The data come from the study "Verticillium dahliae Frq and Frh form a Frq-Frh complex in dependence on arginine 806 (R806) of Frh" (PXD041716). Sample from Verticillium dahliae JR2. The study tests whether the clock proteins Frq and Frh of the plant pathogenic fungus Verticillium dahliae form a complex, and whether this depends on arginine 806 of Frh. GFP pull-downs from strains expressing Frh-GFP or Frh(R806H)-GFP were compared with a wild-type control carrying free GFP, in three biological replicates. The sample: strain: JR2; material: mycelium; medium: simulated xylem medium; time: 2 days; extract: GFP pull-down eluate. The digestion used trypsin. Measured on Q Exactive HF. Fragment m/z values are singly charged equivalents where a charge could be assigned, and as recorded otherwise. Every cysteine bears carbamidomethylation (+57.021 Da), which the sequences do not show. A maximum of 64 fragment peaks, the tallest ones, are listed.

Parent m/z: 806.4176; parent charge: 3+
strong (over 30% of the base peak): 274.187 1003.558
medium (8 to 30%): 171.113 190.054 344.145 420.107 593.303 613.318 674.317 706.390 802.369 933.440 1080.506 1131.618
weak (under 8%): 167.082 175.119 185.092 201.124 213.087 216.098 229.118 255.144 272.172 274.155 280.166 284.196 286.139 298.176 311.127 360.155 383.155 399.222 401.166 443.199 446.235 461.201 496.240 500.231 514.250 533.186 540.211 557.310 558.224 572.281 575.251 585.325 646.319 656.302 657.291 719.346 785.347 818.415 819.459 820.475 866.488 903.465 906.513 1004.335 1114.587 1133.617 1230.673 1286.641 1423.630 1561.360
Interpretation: AVLDDVPN(deam)FTNVQPSLLFGDVR
Est. probability: 50%
Other candidates: AVLDDVPNFTN(deam)VQPSLLFGDVR - 40%
The site of the modification is ambiguous.
Neutral mass: 2416.231 Da
Annotated peaks for the first candidate: 175.119 [y1], 274.187 [y2], 446.235 [y4], 593.303 [y5], 706.390 [y6], 819.459 [y7], 906.513 [y8], 1003.558 [y9], 1131.618 [y10], 1230.673 [y11], 171.113 [b2], 284.196 [b3], 399.222 [b4], 514.250 [b5], 613.318 [b6], 1286.641 [b12], 1114.587 [y10-17], 557.310 [y10-18^2], 496.240 [b5-18], 585.325 [a6], 167.082 [int(PS-18)], 185.092 [int(PS)], 201.124 [int(SL)], 213.087 [int(PN(deam))], 216.098 [int(TN)], 229.118 [int(LD)], 280.166 [int(PSL-18)], 298.176 [int(PSL)], 344.145 [int(LDD)], 360.155 [int(PN(deam)F)], 461.201 [int(PN(deam)FT)], 674.317 [int(PN(deam)FTNV)]